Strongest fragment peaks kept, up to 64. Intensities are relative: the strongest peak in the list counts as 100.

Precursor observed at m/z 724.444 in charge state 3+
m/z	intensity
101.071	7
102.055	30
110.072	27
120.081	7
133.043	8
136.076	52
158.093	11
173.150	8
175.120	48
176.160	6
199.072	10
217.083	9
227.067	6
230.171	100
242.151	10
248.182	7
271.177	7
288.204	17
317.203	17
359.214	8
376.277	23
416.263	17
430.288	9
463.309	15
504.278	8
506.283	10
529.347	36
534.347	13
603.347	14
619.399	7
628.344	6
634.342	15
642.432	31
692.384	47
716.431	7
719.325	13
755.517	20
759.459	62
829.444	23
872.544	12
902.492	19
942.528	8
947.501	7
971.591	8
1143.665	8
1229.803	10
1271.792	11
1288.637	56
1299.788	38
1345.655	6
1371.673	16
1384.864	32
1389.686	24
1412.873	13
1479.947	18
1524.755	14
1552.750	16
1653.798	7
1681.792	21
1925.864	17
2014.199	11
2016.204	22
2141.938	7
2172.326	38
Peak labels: 376.277 y1 +K(tmt), 463.309 y2 +S, 534.347 y3 +A, 759.459 y5 +PQ, 872.544 y6 +L, 1229.803 y7 +K(tmt), 1479.947 y9 +HI, 317.203 b1 +(tmt)-S, 430.288 b2 +I, 692.384 b4 +FD, 829.444 b5 +H, 942.528 b6 +I, 1299.788 b7 +K(tmt), 1412.873 b8 +L, 1271.792 a7, 101.071 imm(Q), 110.072 imm(H), 120.081 imm(F), 230.171 cleaved tag
Hits: {"(tmt)-SIFDHIK(tmt)LPQASK(tmt)": "99%"}
Modified residues: a TMT 6/10/11-plex tag on the N-terminus, a TMT 6/10/11-plex tag on K7 and a TMT 6/10/11-plex tag on K13 | Formula: C92[13C]12H170N21[15N]3O25 | Backbone bonds with an ion: 10 of 12 | Species: Homo sapiens | Neutral mass: 2170.310 Da

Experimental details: The sample derives from Homo sapiens. Conditions of this sample: strain: iPSC line with NKX2-1 GFP and SFTPC tdTomato reporters; material: iPSC-derived alveolar epithelial type 2 cells; genotype: doxycycline-inducible KRAS G12D in AAVS1; extract: whole proteome; tmt mix: doxycycline vs vehicle. Proteolytic enzyme: trypsin. These spectra were measured on Q Exactive HF-X. Multiply charged fragments may be listed at their singly charged m/z, since the data were charge-deconvoluted.